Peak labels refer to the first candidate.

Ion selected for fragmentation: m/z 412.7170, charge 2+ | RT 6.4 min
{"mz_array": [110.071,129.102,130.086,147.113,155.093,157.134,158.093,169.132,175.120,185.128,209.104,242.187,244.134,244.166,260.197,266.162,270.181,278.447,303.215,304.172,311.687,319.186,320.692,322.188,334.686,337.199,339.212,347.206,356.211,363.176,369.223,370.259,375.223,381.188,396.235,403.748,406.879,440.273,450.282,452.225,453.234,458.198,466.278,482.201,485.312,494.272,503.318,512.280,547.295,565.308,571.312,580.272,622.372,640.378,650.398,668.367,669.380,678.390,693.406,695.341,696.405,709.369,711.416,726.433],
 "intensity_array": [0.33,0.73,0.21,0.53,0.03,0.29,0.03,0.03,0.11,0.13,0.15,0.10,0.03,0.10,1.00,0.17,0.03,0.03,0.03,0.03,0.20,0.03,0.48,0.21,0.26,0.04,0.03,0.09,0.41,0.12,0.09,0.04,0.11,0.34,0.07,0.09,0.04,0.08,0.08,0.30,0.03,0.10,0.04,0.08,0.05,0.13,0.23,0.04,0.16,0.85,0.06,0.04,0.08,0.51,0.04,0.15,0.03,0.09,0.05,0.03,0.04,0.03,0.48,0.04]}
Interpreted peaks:
129.102  y(1)-H2O
147.113  y(1)
110.071  Imm-H
130.086  y(1)-NH3
209.104  b(2)
482.201  b(5)
512.280  y(5)-NH3
Peptide candidates:
* HASGEPVK (prob. 85%)
Mods: none | Chemical formula: C35H57N11O12 | Calculated mass: 823.4188 Da | Precursor error: +0.8 ppm | Matched intensity: 20% | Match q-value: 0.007 | Protein match: L-fucose isomerase (fucI, B2UN39) | Protein positions: 46-53 | Neutral mass: 823.419 Da | Order taken from the database: H1-A2, S3-E5, P6-V7
Probable second peptide in the scan: IAHKDIK (2+), giving b(2) 185.128, y(2) 260.197, b(3) 322.188, y(3) 375.223, b(4) 450.282, y(4) 503.318, b(5) 565.308, y(5) 640.378, b(6) 678.390, y(6) 711.416

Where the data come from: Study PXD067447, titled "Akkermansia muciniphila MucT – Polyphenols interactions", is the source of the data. Sample source (organism): Akkermansia muciniphila ATCC BAA-835. Recorded for this sample: strain: MucT (ATCC BAA-835); material: cells; medium: basal medium; treatment: vehicle control; time: 21 h. Cleaved with trypsin. These are HCD spectra acquired on Orbitrap Exploris 480.